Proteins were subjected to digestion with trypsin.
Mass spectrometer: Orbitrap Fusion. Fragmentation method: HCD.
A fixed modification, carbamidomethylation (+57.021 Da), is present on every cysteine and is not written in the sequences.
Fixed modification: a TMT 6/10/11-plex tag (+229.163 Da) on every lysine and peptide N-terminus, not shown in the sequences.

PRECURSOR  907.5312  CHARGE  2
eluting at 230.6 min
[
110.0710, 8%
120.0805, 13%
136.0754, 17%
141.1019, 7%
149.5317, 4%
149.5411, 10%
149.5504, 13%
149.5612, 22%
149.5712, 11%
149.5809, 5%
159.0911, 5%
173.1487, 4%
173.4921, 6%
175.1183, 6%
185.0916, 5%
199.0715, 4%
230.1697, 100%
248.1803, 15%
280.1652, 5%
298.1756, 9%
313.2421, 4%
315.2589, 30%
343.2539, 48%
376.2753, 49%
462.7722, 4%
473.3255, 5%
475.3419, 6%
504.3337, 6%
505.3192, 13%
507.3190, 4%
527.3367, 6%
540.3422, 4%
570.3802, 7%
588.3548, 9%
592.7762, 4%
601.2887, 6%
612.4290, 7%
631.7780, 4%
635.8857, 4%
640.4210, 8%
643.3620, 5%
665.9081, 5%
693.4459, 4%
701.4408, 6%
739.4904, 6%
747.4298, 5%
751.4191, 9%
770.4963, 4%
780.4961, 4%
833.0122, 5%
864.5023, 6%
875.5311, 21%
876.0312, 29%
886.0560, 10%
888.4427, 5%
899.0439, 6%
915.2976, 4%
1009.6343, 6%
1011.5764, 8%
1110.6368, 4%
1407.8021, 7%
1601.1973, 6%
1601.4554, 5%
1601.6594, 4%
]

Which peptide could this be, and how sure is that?
1. LPSLVFLYM(ox)EK (99%)

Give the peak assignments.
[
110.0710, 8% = none
120.0805, 13% = immonium F
136.0754, 17% = immonium Y
141.1019, 7% = none
149.5317, 4% = none
149.5411, 10% = none
149.5504, 13% = none
149.5612, 22% = none
149.5712, 11% = none
149.5809, 5% = none
159.0911, 5% = none
173.1487, 4% = none
173.4921, 6% = none
175.1183, 6% = none
185.0916, 5% = none
199.0715, 4% = none
230.1697, 100% = tag ion
248.1803, 15% = none
280.1652, 5% = int(PSL-H2O)
298.1756, 9% = int(PSL)
313.2421, 4% = none
315.2589, 30% = a1
343.2539, 48% = b1
376.2753, 49% = y1
462.7722, 4% = none
473.3255, 5% = none
475.3419, 6% = none
504.3337, 6% = none
505.3192, 13% = y2
507.3190, 4% = none
527.3367, 6% = b3
540.3422, 4% = none
570.3802, 7% = none
588.3548, 9% = y3-CH4SO
592.7762, 4% = none
601.2887, 6% = none
612.4290, 7% = a4
631.7780, 4% = none
635.8857, 4% = none
640.4210, 8% = b4
643.3620, 5% = none
665.9081, 5% = none
693.4459, 4% = none
701.4408, 6% = none
739.4904, 6% = b5
747.4298, 5% = none
751.4191, 9% = y4-CH4SO
770.4963, 4% = none
780.4961, 4% = none
833.0122, 5% = none
864.5023, 6% = y5-CH4SO
875.5311, 21% = p-CH4SO++
876.0312, 29% = p-CH4SO++ iso1
886.0560, 10% = none
888.4427, 5% = none
899.0439, 6% = none
915.2976, 4% = none
1009.6343, 6% = none
1011.5764, 8% = y6-CH4SO
1110.6368, 4% = y7-CH4SO
1407.8021, 7% = y10-CH4SO
1601.1973, 6% = none
1601.4554, 5% = none
1601.6594, 4% = none
]

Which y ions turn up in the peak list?
y1 and y2.

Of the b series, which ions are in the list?
b1, b3, b4 and b5.

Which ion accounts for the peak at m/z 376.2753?
The signal at m/z 376.2753 is annotated y1: the last residue (K), charge 1+.